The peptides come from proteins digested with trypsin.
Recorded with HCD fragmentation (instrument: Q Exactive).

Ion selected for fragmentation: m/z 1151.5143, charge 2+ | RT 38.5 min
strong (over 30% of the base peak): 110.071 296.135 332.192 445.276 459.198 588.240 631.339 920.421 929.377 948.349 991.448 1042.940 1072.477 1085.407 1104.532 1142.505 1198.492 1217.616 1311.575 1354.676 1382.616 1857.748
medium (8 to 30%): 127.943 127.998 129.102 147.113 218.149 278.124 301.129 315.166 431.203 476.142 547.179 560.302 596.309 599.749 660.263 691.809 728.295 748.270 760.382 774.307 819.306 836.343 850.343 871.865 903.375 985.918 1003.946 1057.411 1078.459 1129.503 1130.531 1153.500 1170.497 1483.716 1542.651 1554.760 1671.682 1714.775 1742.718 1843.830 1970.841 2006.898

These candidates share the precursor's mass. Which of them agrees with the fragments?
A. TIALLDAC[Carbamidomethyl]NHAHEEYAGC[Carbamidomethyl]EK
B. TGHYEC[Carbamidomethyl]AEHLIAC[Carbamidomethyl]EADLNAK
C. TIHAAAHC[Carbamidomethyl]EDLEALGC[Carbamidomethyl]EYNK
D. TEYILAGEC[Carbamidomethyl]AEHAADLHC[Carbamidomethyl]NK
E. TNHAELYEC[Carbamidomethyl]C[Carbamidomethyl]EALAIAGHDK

Answer: B

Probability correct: 99%
Fragment annotation:
110.07: imm H
129.10: y1-H2O
147.11: y1
218.15: y2
278.12: b3-H2O
296.14: b3
301.13: internal HY
315.17: y3-NH3
332.19: y3
431.20: a4
445.28: y4
459.20: b4
476.14: internal C[Carbamidomethyl]EAD
560.30: y5
588.24: b5
599.75: b10++
631.34: y6
691.81: b12++
748.27: b6
760.38: y7
819.31: b7
836.34: b14++
871.87: b15++
929.38: b16++
948.35: b8
985.92: b17++
991.45: y9
1003.95: y17++
1042.94: b18++
1057.41: a9
1072.48: y18++
1078.46: b19++
1085.41: b9
1104.53: y10
1142.51: parent-H2O++
1170.50: a10
1198.49: b10
1217.62: y11
1311.58: b11
1354.68: y12
1382.62: b12
1483.72: y13
1542.65: b13
1554.76: y14
1671.68: b14
1714.78: y15
1742.72: b15
1843.83: y16
1857.75: b16
1970.84: b17
2006.90: y17